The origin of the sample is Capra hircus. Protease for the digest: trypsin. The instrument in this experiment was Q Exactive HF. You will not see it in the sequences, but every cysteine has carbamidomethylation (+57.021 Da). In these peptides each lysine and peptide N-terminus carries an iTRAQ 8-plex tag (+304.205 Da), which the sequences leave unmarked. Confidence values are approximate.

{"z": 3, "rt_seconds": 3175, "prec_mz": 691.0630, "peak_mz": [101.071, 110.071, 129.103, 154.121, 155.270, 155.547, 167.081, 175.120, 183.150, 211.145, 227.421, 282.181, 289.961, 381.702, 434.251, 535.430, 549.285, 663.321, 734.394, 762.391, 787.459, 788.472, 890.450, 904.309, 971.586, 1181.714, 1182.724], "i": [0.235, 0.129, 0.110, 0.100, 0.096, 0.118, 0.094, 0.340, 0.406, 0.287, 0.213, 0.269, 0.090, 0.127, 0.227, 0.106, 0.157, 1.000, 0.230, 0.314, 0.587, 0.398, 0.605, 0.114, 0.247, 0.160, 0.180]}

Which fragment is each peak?
175.120 = y1 +R, 787.459 = y7, 971.586 = y9 +AL, 1181.714 = y11 +PL, 434.251 = b1 +E, 549.285 = b2 +N(+0.98), 663.321 = b4 +GG, 762.391 = b5 +V, 890.450 = b6 +Q, 734.394 = a5, 183.150 = int(PL-CO), 211.145 = int(PL), 282.181 = int(PLA), 101.071 = imm Q, 1182.724 = y11 M+1

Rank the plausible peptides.
EN(+0.98)GGVQPLALPTSTLLR
How sure: confident
Other contenders: n/a

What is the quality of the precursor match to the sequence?
Error +2.1 ppm vs. calculated m/z 691.0615.

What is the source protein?
m7GpppN-mRNA hydrolase NUDT17 (NUDT17, A0A452EL56), residues 251 to 267.